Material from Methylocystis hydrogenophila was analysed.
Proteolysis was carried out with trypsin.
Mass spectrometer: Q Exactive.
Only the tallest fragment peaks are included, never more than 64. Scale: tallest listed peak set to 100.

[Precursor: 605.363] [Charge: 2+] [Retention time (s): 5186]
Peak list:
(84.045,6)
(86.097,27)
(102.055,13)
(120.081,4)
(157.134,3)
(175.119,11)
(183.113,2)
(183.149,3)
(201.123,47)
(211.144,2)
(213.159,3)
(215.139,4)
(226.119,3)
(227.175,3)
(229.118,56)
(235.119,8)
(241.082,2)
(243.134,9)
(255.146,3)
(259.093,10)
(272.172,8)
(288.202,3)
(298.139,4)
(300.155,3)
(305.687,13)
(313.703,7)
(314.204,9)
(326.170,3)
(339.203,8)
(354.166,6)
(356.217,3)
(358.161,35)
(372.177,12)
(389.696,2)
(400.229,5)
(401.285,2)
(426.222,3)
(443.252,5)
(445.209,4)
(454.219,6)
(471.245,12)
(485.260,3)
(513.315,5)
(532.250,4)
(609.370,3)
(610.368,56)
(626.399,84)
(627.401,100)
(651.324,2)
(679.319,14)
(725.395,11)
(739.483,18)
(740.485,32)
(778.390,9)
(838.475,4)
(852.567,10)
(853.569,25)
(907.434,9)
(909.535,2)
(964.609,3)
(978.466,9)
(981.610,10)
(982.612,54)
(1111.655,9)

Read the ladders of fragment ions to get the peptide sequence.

The precursor is at m/z 605.363, its charge is 2+, and its neutral mass is 1208.711 Da.

y series, reading in from the C-terminus, initial value water plus a proton (19.018):
y1 175.119: +156.101 = R
y2 288.202: +113.083 = L/I
y3 401.285: +113.083 = L/I
y5 626.399: +225.114 = a gap that may be P + Q (this step gives no order)
y6 739.483: +113.084 = L/I
y7 852.567: +113.084 = L/I
y8 981.610: +129.043 = E
Interval from the last y ion to the full peptide (MH+): 228.11 = a gap that may be D + L/I, or E + V, or M + P (this step gives no order)

The b ions, taken from the N-terminus, build up from a proton (1.007):
b2 229.118: +228.111 = a gap that may be D + L/I, or E + V, or M + P (this step gives no order)
b3 358.161: +129.043 = E
b4 471.245: +113.084 = L/I

These singly charged ions give only part of the sequence: {228.111}ELL{225.114}LLR. L = Leu or Ile.

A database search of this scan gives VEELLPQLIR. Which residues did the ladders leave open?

228.111 = VE (calculated 228.111)
225.114 = PQ (calculated 225.111)
Its calculated mass is 1208.713 Da, and the precursor gives 1208.711.

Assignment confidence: very high
Fragment matches: 175.119 [y1], 288.202 [y2], 401.285 [y3], 626.399 [y5], 313.703 [y5^2], 739.483 [y6], 852.567 [y7], 981.610 [y8], 229.118 [b2], 358.161 [b3], 471.245 [b4], 609.370 [y5-NH3], 201.123 [a2], 443.252 [a4], 339.203 [int LPQ], 354.166 [int EEL-H2O], 356.217 [int ELL], 372.177 [int EEL], 485.260 [int EELL], 84.045 [imm(E-H2O)], 86.097 [imm(L/I)], 102.055 [imm(E)]